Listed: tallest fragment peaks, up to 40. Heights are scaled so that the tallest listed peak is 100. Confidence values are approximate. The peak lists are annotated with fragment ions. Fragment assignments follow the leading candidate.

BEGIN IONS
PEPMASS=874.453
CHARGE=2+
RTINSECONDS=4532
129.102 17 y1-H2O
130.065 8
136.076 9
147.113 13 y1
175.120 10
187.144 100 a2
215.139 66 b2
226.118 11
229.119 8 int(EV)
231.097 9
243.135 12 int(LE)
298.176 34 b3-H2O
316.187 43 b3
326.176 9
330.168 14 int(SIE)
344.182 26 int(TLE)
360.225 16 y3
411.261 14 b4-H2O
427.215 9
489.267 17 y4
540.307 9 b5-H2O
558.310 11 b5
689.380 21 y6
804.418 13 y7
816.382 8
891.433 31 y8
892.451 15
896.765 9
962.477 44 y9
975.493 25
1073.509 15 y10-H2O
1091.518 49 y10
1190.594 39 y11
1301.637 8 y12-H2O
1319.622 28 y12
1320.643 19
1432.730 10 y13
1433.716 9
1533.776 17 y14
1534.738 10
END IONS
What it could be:
* TITLEVEASDSIENVK: 0.99
Modified residues: none
Elemental formula: C74H126N18O30
Monoisotopic mass: 1746.8887 Da
Matched intensity: 81%
Cleavages seen: 12 of 15
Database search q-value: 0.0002

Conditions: The protease used was trypsin. Mass spectrometer used: Q Exactive HF.